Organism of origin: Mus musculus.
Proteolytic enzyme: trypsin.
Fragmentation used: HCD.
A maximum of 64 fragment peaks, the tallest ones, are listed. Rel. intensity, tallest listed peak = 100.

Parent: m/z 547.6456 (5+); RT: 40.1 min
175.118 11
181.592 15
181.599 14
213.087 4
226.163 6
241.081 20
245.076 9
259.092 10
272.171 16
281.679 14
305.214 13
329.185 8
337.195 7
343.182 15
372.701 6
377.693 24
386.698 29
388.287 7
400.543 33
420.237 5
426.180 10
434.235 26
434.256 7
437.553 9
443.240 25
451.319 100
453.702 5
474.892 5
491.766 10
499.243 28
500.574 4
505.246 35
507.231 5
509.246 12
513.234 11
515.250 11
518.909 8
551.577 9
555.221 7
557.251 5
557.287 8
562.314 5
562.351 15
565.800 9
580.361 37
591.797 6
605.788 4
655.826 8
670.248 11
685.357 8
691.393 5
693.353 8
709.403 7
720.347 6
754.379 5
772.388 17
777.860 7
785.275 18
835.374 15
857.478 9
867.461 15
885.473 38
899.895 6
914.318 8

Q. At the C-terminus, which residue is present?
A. Lysine, written K.

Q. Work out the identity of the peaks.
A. 451.319 -> y1, 885.473 -> b6, 580.361 -> y2, 386.698 -> b5(2+), 434.235 -> b6-H2O(2+), 443.240 -> b6(2+), 377.693 -> b5-H2O(2+), 241.081 -> int. EE-H2O, 772.388 -> b5, 562.351 -> y2-H2O, 343.182 -> b4(2+), 835.374 -> b13-H3PO4(2+), 867.461 -> b6-H2O, 281.679 -> y2-H2O(2+), 305.214 -> cleaved tag, 259.092 -> int. EE, 491.766 -> b7(2+), 857.478 -> a6, 245.076 -> int. ED, 655.826 -> b10-H3PO4(2+), 685.357 -> b4, 557.287 -> b8(2+), 434.256 -> b1, 709.403 -> y3, 777.860 -> b12-H3PO4(2+), 899.895 -> b14-H3PO4(2+), 226.163 -> y1(2+), 591.797 -> b9-H3PO4(2+), 720.347 -> b11-H3PO4(2+), 754.379 -> b5-H2O, 691.393 -> y3-H2O

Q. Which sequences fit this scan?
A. (tmtpro)-EGGHSLPMS(ph)QEDDEEEEK(tmtpro)
Posterior probability: 99%
Alternative assignments: none in contention

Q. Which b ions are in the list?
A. b1, b4, b5, b6, b7 and b8.

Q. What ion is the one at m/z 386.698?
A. At m/z 386.698: b5(2+), corresponding to the first 5 residues (EGGHS), charge 2+.